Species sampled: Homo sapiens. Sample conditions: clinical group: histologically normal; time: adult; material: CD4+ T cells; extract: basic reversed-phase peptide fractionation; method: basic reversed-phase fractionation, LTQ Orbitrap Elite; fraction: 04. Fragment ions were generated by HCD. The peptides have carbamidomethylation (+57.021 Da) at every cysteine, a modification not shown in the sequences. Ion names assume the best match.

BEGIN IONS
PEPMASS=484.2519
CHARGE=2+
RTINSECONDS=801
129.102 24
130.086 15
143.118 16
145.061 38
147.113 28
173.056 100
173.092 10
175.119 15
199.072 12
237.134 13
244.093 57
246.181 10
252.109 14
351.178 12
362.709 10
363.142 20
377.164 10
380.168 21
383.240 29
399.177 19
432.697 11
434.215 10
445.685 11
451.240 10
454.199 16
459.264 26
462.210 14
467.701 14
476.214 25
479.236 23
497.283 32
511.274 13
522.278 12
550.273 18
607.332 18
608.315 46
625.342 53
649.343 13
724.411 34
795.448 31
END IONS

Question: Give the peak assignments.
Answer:
| m/z | ion |
|---|---|
| 173.056 | b1 |
| 244.093 | b2 |
| 625.342 | y5 |
| 608.315 | y5-NH3 |
| 145.061 | a1 |
| 724.411 | y6 |
| 497.283 | y4 |
| 795.448 | y7 |
| 383.240 | y3 |
| 147.113 | y1 |
| 129.102 | y1-H2O |
| 479.236 | int(VQNH) |
| 380.168 | int(QNH) |
| 130.086 | y1-NH3 |
| 252.109 | int(NH) |
| 237.134 | int(HV) |
| 351.178 | int(NHV) |
| 362.709 | y6^2 |
| 246.181 | y2 |

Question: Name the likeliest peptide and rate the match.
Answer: (carb)-EAVQNHVK
Confidence: 99%